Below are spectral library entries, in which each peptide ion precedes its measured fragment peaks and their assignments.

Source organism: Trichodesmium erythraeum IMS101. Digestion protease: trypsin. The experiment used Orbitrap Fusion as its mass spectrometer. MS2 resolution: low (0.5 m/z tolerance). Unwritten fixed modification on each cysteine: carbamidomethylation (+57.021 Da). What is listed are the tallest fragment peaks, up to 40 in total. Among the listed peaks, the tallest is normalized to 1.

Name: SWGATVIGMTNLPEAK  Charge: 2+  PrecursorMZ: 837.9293
130.13, 0.138 "y1-NH3"; 159.08, 0.135 "imm W"; 187.08, 0.173; 218.15, 0.117 "y2"; 246.14, 0.309 "a2"
274.01, 0.207 "b2"; 276.09, 0.129; 298.10, 0.125; 329.20, 0.150 "y3-H2O"; 331.06, 0.200 "b3"
332.10, 0.168; 347.15, 0.146 "y3"; 357.13, 0.114; 398.21, 0.141; 404.17, 0.117
444.17, 1.000 "y4"; 445.24, 0.243 "y4 isotope"; 450.12, 0.193; 457.16, 0.113; 467.22, 0.113
485.20, 0.134 "b5-H2O"; 517.20, 0.151; 539.17, 0.144; 557.24, 0.135 "y5"; 566.26, 0.213
584.25, 0.232 "b6-H2O"; 626.31, 0.131; 664.35, 0.115; 671.35, 0.168 "y6"; 717.05, 0.177
750.24, 0.259; 764.47, 0.201; 772.39, 0.229 "y7 or b8"; 775.37, 0.232; 960.51, 0.252 "y9"
961.38, 0.264; 985.51, 0.144; 1073.49, 0.284 "y10"; 1074.48, 0.247; 1172.54, 0.117 "y11"
Estimated probability: 99%